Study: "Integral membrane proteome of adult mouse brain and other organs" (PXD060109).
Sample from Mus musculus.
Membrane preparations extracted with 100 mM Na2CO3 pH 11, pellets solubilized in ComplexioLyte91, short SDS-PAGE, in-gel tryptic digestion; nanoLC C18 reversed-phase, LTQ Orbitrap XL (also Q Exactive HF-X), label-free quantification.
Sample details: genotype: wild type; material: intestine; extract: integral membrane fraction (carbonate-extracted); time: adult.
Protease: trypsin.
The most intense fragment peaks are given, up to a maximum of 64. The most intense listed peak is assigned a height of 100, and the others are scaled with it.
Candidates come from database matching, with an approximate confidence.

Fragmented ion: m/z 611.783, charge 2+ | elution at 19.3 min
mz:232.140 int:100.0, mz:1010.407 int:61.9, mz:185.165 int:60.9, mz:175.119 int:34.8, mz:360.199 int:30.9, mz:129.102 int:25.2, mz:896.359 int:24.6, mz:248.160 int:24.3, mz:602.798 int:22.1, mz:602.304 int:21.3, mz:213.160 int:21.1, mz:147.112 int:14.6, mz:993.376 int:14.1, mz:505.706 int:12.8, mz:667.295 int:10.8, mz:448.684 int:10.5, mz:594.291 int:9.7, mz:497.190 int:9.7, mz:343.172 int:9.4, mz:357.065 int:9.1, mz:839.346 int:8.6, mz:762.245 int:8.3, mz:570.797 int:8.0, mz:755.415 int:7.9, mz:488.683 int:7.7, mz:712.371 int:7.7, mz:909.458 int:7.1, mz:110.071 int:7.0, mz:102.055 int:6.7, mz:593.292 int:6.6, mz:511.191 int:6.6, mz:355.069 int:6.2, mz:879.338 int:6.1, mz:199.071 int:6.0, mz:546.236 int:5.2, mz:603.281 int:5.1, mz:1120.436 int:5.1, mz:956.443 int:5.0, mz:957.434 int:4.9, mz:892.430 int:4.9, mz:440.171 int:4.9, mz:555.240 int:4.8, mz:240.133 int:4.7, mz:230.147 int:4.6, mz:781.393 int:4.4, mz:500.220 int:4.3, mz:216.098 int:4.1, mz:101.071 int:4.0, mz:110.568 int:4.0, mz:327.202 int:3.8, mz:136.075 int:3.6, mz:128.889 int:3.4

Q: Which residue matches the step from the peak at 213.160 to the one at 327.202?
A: The gap equals 114.042 and corresponds to asparagine (N), which has a residue mass of 114.043.

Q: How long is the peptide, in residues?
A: Its length is 11 residues.

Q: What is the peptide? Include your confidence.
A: LVNGGDRC[+47.9847]QGR (90%)

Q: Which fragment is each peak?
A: immonium Q = 101.071 | y(1) = 175.119 | a(2) = 185.165 | b(2) = 213.160 | y(2) = 232.140 | b(3) = 327.202 | y(3)-NH3 = 343.172 | y(3) = 360.199 | y(8)-NH3++ = 440.171 | y(8)++ = 448.684 | y(9)-NH3++ = 497.190 | y(9)++ = 505.706 | y(4) = 511.191 | y(10)-H2O++ = 546.236 | y(10)++ = 555.240 | y(5) = 667.295 | b(7) = 712.371 | y(7) = 839.346 | y(8)-NH3 = 879.338 | y(8) = 896.359 | y(9)-NH3 = 993.376 | y(9) = 1010.407

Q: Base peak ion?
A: Ion y(2) is the peak at m/z 232.140: the last 2 residues (GR), charge 1+.

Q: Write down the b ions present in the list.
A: b2, b3 and b7.

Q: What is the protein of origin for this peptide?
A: Scavenger receptor cysteine-rich domain-containing protein DMBT1 (Dmbt1, Q60997), residues 39 to 49.